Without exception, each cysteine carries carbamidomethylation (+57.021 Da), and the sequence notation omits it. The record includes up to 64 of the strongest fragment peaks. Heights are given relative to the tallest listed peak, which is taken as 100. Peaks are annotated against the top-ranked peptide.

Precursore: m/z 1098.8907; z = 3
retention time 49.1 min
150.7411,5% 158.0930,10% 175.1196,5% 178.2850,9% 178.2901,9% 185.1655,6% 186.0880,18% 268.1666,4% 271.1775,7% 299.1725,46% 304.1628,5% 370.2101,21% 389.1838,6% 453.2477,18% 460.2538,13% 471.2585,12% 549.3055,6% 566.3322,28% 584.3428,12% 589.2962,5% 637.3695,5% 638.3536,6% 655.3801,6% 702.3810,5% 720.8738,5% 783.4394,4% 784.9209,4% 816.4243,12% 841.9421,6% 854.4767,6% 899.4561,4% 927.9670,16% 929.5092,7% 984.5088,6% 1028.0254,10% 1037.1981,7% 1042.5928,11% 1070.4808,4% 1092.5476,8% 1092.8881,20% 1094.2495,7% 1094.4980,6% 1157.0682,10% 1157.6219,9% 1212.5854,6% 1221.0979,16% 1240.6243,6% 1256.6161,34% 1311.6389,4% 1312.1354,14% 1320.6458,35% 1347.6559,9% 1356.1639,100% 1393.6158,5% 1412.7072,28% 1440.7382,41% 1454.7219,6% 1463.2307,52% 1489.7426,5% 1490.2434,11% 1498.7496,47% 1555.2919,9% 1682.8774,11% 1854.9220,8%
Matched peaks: nothing assigned
Peptide: no reliable match

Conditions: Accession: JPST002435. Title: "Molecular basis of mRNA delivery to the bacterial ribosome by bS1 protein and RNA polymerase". Sample source (organism): Escherichia coli. Conditions of this sample: fraction: peptide SEC fraction 6. Protein cleavage by trypsin. Mass spectrometer: Orbitrap Fusion Lumos. Fragmentation method: HCD.